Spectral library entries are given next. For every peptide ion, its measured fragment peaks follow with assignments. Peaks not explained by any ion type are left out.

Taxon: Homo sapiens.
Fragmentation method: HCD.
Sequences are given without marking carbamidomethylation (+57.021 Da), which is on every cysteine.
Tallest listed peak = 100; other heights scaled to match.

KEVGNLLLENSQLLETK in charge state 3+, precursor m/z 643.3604
754.44 | 100 b7
641.36 | 96 b6
932.50 | 72 y8
1061.54 | 57 y9
637.69 | 50 precursor-NH3^3
1174.64 | 42 y10
603.37 | 39 y5
867.53 | 38 b8
248.16 | 24 y2
818.46 | 22 y7
490.29 | 22 y4
359.19 | 16 y3-H2O
915.49 | 16 y8-NH3
624.33 | 15 b6-NH3
731.44 | 14 y6
599.33 | 14 b11^2
466.76 | 12 y8^2
377.20 | 11 y3
129.10 | 8 y1-H2O
147.11 | 8 y1
Certainty: 0.99

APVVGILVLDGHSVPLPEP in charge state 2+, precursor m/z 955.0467
342.16 | 100 y3
227.10 | 82 y2-H2O
552.31 | 45 y5
268.17 | 42 b3
1357.80 | 40 b14
650.42 | 34 b7
169.10 | 33 b2
537.33 | 31 b6
424.26 | 29 b5
1047.49 | 29 y10
1372.75 | 26 y13
1160.58 | 24 y11
1259.67 | 24 y12
197.13 | 23 internal PV
437.24 | 22 y4-H2O
1542.83 | 21 y15
749.49 | 21 b8
183.15 | 21 internal PL-CO
367.23 | 21 b4
932.47 | 13 y9
296.20 | 12 internal PVV
116.07 | 12 y1
211.14 | 11 internal PL
169.13 | 11 internal PV-CO
466.30 | 10 internal PVVGI
509.34 | 10 a6
Certainty: 0.99